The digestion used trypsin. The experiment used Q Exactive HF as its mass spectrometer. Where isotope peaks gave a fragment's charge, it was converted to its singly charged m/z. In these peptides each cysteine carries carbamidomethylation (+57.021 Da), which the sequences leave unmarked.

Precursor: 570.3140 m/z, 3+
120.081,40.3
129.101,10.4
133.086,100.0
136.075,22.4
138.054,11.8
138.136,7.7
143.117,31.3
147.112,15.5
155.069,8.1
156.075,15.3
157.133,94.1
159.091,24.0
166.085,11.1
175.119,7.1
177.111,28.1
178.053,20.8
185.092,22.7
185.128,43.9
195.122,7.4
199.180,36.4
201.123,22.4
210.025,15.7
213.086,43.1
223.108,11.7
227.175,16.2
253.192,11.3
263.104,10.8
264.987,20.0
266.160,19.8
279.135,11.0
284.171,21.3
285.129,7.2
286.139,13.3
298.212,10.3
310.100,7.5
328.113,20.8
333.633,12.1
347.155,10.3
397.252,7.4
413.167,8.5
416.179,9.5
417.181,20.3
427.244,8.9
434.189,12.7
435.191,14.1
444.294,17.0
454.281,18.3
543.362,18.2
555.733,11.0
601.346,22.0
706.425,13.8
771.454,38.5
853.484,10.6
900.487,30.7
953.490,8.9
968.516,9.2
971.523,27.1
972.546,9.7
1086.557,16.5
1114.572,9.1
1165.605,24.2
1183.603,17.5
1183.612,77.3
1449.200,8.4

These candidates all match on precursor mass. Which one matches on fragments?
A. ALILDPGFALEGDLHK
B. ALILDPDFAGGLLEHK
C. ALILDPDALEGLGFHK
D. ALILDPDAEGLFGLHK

ALILDPDAEGLFGLHK, listed as D. Matched b and y ions per candidate: 7 for A, 7 for B, 9 for C and 12 for D.

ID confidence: 99%
What each peak is: immonium F (120.081), y_1-H2O (129.101), y_1 (147.112), a_2 (157.133), b_2 (185.128), y_2-H2O (266.160), y_2 (284.171), b_3 (298.212), internal DPD (328.113), y_3 (397.252), internal PDAE (413.167), y_4 (454.281), y_5 (601.346), y_7 (771.454), y_8 (900.487), y_9 (971.523), y_10 (1086.557), y_11-H2O (1165.605), y_11 (1183.612)